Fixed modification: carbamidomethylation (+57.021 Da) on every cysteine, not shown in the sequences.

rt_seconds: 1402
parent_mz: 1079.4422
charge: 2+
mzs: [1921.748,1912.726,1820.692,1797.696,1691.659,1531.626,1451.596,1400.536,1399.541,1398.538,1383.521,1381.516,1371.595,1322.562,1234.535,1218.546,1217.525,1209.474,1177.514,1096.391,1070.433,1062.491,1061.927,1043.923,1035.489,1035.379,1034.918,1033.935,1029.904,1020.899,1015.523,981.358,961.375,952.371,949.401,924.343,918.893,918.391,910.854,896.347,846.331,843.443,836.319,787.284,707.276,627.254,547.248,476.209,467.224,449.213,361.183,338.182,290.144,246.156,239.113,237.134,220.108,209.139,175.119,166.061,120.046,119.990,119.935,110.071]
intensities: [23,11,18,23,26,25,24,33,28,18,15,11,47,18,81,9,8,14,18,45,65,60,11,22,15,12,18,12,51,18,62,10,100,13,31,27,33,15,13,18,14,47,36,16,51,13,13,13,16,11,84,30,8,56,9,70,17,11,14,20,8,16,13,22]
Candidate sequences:
#1 VHTECCHGDLLECADDRA (prob. 99%)
Modifications: only the fixed ones | Elemental formula: C84H132N28O33S3 | Precursor error: +1.1 ppm | Share of listed intensity explained: 74% | Cleavages seen: 17 of 17 | Organism: Homo sapiens | Residues the ladder does not order: none
Labelled peaks: 110.071 (immonium H), 209.139 (a2), 237.134 (b2), 239.113 (int. HT), 246.156 (y2), 338.182 (b3), 361.183 (y3), 449.213 (b4-18), 467.224 (b4), 476.209 (y4), 547.248 (y5), 627.254 (b5), 707.276 (y6), 787.284 (b6), 836.319 (y7), 846.331 (y14^2), 896.347 (a7), 910.854 (y15^2), 924.343 (b7), 949.401 (y8), 952.371 (y16-18^2), 961.375 (y16^2), 981.358 (b8), 1020.899 (y17-18^2), 1029.904 (y17^2), 1034.918 (b17^2), 1062.491 (y9), 1070.433 (precursor-18^2), 1096.391 (b9), 1177.514 (y10), 1209.474 (b10), 1234.535 (y11), 1322.562 (b11), 1371.595 (y12), 1451.596 (b12), 1531.626 (y13), 1691.659 (y14), 1797.696 (b15), 1820.692 (y15), 1912.726 (b16), 1921.748 (y16)

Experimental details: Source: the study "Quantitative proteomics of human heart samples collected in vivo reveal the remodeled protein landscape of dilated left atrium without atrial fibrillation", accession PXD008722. Material from Homo sapiens was analysed. Sample details: material: right atrium biopsy; clinical group: mitral valve regurgitation; fraction: 10. The protease used was trypsin. The peptide ions were fragmented by HCD; the mass spectrometer was Q Exactive.